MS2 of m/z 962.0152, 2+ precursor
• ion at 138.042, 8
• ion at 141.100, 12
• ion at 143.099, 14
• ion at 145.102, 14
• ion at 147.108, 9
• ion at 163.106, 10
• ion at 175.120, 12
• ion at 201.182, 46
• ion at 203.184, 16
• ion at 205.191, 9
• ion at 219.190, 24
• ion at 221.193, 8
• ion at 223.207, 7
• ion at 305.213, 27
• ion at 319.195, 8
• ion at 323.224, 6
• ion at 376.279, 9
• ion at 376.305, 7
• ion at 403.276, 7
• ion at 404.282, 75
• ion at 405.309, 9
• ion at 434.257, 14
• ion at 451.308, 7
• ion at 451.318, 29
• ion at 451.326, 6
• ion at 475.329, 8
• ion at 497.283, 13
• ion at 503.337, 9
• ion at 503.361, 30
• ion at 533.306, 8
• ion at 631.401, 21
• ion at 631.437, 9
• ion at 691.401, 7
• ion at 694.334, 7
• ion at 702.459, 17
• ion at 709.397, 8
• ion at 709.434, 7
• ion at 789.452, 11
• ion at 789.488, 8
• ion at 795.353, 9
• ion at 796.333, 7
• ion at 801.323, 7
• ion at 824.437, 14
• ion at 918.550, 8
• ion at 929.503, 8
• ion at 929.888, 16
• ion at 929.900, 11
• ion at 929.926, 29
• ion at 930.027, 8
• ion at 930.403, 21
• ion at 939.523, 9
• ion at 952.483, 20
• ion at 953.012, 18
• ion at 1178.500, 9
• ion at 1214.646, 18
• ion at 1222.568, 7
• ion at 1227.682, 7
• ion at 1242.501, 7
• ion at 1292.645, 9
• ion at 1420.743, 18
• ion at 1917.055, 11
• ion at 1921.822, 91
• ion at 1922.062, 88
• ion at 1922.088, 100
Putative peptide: [iTRAQ8plex]-VVQASFYDEEK[iTRAQ8plex], high, 99%
Formula: C73[13C]14H135N19[15N]2O27 | Calculated mass: 1922.0247 Da | Precursor mass error: -4.6 ppm | Intensity explained: 26% | Bonds covered: 8 of 10 | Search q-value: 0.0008 | Residues whose order the peaks leave open: F6-Y7
Interpreted peaks:
305.213,intact tag
404.282,b1
451.318,y1
503.361,b2
631.401,b3
691.401,y3-H2O
702.459,b4
709.397,y3
789.488,b5
824.437,y4
918.550,b6-H2O
953.012,prec-H2O^2+
1214.646,b8
1292.645,y8

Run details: Biological source: Arachis hypogaea. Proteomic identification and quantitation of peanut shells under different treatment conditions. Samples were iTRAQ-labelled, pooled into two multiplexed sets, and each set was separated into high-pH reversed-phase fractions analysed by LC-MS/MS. Recorded for this sample: run type: fraction series; material: shell; extract: high-pH reversed-phase peptide fraction; itraq channels: mixed treatment conditions. Proteins were digested with trypsin. The experiment used TripleTOF 5600 as its mass spectrometer.